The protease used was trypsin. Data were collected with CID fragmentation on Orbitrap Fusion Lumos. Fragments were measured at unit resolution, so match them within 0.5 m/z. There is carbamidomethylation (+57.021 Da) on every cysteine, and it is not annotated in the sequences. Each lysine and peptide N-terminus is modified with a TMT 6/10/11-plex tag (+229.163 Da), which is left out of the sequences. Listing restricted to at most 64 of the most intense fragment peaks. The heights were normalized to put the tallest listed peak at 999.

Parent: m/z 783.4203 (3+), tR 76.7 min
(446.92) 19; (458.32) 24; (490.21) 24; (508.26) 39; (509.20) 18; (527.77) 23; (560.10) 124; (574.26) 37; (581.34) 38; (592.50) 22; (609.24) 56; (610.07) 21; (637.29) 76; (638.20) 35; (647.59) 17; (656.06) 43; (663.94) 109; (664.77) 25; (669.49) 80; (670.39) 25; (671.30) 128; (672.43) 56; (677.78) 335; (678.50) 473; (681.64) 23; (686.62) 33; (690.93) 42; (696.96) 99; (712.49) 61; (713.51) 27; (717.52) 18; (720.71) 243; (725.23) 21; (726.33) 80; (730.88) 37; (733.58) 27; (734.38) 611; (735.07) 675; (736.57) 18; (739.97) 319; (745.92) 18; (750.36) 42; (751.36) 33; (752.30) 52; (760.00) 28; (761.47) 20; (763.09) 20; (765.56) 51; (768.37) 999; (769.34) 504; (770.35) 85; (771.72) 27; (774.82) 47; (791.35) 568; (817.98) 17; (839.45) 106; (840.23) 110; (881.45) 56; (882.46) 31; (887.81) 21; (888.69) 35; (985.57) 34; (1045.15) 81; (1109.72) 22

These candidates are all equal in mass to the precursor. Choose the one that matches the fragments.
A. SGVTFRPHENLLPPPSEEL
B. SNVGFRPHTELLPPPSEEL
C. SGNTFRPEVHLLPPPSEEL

Answer C: SGNTFRPEVHLLPPPSEEL. Count the b and y ions that match: 10 for A, 10 for B and 13 for C.

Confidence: 99%
Matched peaks:
b(8) 2+ or b(13) 3+	560.10
y(5)	574.26
y(6)	671.30
y(6) isotope	672.43
b(10) 2+	677.78
b(17) 3+	696.96
b(11) 2+	734.38
b(18) 3+	739.97
y(7)-H2O	750.36
y(7)	768.37
y(7) isotope	769.34
b(12) 2+	791.35
b(13) 2+	839.45
y(8)	881.45
y(8) isotope	882.46